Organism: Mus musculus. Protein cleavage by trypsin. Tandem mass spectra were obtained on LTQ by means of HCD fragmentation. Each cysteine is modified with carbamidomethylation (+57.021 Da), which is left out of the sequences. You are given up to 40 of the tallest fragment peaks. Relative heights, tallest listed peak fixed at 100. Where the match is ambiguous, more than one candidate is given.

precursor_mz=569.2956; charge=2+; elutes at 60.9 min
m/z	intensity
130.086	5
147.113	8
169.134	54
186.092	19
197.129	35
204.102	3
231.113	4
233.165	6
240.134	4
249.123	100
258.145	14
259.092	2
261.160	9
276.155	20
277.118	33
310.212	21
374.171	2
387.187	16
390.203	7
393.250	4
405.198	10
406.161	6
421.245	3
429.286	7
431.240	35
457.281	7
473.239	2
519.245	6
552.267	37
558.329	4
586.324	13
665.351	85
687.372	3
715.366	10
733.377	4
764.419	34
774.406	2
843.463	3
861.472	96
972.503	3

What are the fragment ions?
130.086 y1-NH3, 147.113 y1, 169.134 PV-CO internal, 197.129 PV internal, 233.165 LF-CO internal, 249.123 a2, 258.145 y2-H2O, 259.092 EE internal, 261.160 LF internal, 276.155 y2, 277.118 b2, 310.212 PVL internal, 374.171 b3, 387.187 y3-H2O, 390.203 LFE internal, 405.198 y3, 406.161 FEE internal, 431.240 y7++, 457.281 PVLF internal, 473.239 b4, 519.245 LFEE internal, 552.267 y4, 558.329 a5, 586.324 b5, 665.351 y5, 715.366 PVLFEE internal, 764.419 y6, 843.463 y7-H2O, 861.472 y7, 972.503 y8-H2O

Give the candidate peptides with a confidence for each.
FEPVLFEEK [0.99]

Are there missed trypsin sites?
Missed cleavages: none.